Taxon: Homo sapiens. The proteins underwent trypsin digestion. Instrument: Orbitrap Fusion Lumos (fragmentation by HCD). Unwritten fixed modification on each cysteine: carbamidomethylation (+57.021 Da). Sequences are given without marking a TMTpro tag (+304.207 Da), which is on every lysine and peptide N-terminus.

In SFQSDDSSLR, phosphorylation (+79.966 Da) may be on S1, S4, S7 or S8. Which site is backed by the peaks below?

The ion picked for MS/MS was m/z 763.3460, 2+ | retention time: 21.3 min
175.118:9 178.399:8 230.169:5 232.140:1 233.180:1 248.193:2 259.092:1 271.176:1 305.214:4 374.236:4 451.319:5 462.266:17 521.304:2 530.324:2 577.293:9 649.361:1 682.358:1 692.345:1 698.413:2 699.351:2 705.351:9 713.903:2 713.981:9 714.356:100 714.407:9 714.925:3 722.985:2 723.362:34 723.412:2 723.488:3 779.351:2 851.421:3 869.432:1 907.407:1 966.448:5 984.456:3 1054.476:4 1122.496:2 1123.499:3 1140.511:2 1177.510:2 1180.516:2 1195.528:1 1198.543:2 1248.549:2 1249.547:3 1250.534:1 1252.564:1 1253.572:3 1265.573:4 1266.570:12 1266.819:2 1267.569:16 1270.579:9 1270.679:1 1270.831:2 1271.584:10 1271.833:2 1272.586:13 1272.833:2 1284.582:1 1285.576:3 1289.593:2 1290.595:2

Site: S1. Peptide: S(ph)FQSDDSSLR. Judged by y7 at 779.351, y8 at 907.407 and y9 at 1054.476, the fit is to S1 and not to S4. The site that agrees with y4 at 462.266, y5 at 577.293 and y9 at 1054.476 is S1 and not S7. Modification at S1 explains y4 at 462.266, y5 at 577.293 and y7 at 779.351; modification at S8 does not.

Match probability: 99%
Peak identities:
y1 175.118
y2-NH3 271.176
whole tag 305.214
y4 462.266
b2-H3PO4 521.304
y5 577.293
b3-H3PO4 649.361
p-H3PO4(2+) 714.356
y7 779.351
b5-H3PO4 851.421
y8 907.407
b6-H3PO4 966.448
y9 1054.476
b8-H3PO4 1140.511